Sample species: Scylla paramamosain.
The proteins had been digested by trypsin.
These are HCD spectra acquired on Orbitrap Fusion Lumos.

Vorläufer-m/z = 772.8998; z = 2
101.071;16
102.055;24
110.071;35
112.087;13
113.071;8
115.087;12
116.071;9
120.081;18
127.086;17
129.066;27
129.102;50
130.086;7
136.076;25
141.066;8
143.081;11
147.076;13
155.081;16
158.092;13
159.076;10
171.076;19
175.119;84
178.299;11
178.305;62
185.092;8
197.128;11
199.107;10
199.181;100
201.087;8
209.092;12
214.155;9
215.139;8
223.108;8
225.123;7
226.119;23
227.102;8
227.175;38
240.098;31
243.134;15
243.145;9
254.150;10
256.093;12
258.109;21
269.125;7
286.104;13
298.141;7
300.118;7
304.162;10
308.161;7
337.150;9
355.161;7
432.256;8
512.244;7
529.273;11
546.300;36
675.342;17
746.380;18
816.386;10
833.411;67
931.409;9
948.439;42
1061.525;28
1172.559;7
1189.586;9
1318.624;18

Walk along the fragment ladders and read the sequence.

The neutral mass calculated from the precursor m/z 772.8998 and charge 2+ is 1543.785 Da.

Reading from the C-terminal end, the y series starts at water plus a proton (19.018):
y1 175.119: +156.101 = R
y2 304.162: +129.043 = E
y3 432.256: +128.094 = K
y4 546.300: +114.044 = N
y5 675.342: +129.042 = E
y6 746.380: +71.038 = A
y7 833.411: +87.031 = S
y8 948.439: +115.028 = D
y9 1061.525: +113.086 = L/I
y10 1189.586: +128.061 = Q
y11 1318.624: +129.038 = E
Last y -> MH+ (whole peptide): 226.17 = a mass that would fit L/I + L/I

That gives (226.17 Da)EQLDSAENKER; these steps do not settle the rest. Each L may be isoleucine.

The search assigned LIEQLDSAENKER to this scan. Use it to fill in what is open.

LI weighs 226.168, for the gap of 226.17.
Peptide mass: 1543.784 Da (calculated).

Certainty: 99%
Peak identities:
175.119,y1
304.162,y2
432.256,y3
546.300,y4
675.342,y5
746.380,y6
833.411,y7
948.439,y8
1061.525,y9
1189.586,y10
1318.624,y11
227.175,b2
158.092,y1-NH3
529.273,y4-NH3
816.386,y7-NH3
931.409,y8-NH3
1172.559,y10-NH3
199.181,a2
141.066,SA-H2O internal
159.076,SA internal
201.087,AE internal
215.139,IE-CO internal
225.123,IE-H2O internal
240.098,EQ-H2O internal
243.134,IE internal
243.145,NK internal
258.109,EQ internal
101.071,imm Q
102.055,imm E
112.087,imm R-NH3